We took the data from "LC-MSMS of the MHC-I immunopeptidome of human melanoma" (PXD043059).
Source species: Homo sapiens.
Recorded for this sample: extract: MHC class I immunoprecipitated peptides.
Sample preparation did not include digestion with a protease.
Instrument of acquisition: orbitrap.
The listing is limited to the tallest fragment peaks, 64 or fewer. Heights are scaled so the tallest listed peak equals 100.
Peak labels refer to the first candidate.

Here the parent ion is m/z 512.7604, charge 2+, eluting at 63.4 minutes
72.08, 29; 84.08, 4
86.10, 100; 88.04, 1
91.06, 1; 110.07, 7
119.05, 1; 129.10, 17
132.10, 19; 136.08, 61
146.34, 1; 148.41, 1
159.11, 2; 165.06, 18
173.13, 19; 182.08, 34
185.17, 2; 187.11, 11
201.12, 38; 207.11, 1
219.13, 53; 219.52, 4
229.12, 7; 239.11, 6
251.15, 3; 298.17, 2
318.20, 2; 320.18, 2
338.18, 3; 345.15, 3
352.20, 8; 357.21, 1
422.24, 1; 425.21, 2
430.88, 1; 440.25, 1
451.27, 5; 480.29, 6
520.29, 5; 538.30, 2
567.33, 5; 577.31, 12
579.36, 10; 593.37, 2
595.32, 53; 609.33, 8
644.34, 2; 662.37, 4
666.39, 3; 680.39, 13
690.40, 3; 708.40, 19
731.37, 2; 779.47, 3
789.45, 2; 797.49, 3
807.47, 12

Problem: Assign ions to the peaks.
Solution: 86.10 [imm L/I]; 110.07 [imm H]; 136.08 [imm Y]; 173.13 [a2]; 182.08 [y1]; 201.12 [b2]; 251.15 [int IH]; 320.18 [b3-H2O]; 338.18 [b3]; 345.15 [y2]; 425.21 [b4]; 451.27 [int IHSL]; 520.29 [b5-H2O]; 538.30 [b5]; 609.33 [b6]; 662.37 [b7-H2O]

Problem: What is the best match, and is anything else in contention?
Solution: SIHSLAAYY
Certainty: 99%

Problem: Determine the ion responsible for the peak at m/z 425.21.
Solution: The annotation at m/z 425.21 is b4, which stands for the first 4 residues (SIHS), charge 1+.

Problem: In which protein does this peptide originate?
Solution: Fatty acid synthase (FASN, P49327), residues 2281 to 2289.

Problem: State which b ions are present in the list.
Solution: b2, b3, b4, b5 and b6.

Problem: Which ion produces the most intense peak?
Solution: Assignment for m/z 86.10: imm L/I, i.e. the immonium ion of leucine or isoleucine.